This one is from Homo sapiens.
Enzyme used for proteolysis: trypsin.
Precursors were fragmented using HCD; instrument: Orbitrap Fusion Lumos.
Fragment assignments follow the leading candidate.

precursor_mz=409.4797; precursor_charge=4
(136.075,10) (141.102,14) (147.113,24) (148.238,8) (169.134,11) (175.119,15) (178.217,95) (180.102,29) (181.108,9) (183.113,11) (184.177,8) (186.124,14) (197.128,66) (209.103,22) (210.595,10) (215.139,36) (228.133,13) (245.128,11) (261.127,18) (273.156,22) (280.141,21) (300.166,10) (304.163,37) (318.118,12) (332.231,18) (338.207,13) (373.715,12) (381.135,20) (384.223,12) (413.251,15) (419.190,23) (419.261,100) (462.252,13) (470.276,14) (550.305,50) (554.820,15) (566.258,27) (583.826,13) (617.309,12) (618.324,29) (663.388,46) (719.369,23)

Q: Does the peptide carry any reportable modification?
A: Yes, the peptide is modified: a diglycine remnant of ubiquitin on K5 and oxidation on M7.

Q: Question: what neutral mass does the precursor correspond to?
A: Mass (neutral) 1633.890 Da, computed as (m/z − 1.00728) × 4.

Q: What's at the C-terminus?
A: K (lysine).

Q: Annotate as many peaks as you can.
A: 147.113 [y_1]; 215.139 [a_2]; 273.156 [int SGK]; 332.231 [y_3]; 338.207 [b_3-H2O]; 413.251 [b_6^2+]; 419.261 [y_4]; 462.252 [y_8^2+]; 470.276 [int LNK[+114.0429]]; 550.305 [y_5]; 617.309 [int NK[+114.0429]LM[+15.9949]]; 663.388 [y_6]

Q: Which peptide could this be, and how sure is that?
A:
1. ELLNK[+114.0429]LM[+15.9949]LMSGKK - 0.99